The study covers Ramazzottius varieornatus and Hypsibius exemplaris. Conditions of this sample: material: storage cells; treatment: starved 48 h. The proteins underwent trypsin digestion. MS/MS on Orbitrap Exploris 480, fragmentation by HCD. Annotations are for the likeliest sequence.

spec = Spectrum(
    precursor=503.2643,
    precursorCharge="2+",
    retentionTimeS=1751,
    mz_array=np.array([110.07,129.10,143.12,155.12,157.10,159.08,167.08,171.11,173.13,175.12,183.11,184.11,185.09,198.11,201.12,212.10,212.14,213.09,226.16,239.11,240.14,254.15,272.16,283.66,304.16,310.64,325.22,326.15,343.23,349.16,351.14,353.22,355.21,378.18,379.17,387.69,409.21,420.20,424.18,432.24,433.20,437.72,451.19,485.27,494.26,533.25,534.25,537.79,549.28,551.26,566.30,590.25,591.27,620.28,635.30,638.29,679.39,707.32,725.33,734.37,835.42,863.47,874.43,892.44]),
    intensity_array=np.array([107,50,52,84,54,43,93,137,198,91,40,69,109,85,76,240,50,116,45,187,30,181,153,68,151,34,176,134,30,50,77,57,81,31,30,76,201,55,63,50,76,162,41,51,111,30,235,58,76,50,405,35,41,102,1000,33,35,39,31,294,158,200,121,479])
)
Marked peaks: 143.12 -> a2, 159.08 -> int GT, 171.11 -> b2, 173.13 -> int TV-CO, 175.12 -> y1, 183.11 -> int TV-H2O, 201.12 -> int TV, 254.15 -> b3-H2O, 272.16 -> b3, 304.16 -> y2, 353.22 -> b4-H2O, 409.21 -> y7-H2O++, 433.20 -> y3, 437.72 -> y8-H2O++, 494.26 -> precursor-H2O++, 534.25 -> y4, 635.30 -> y5, 734.37 -> y6, 835.42 -> y7, 874.43 -> y8-H2O, 892.44 -> y8
Top hit: LGTVTTEER
Reliability: high, 99%
PTMs: none | Calculated monoisotopic mass: 1004.5138 Da | Backbone bonds with an ion: 8 of 8 | Source protein: Uncharacterized protein (RvY_13714-1, A0A1D1VR06) | Taxon: Ramazzottius varieornatus | Measured neutral mass: 1004.514 Da | Residues whose order the peaks leave open: none
Likely interfering peptide: THSPAGSSPDPNPSIPNHAK (4+), giving 239.11 -> b2, 326.15 -> b3, 355.21 -> y3, 551.26 -> b6, 566.30 -> y5, 638.29 -> b7, 679.39 -> y6, 863.47 -> y8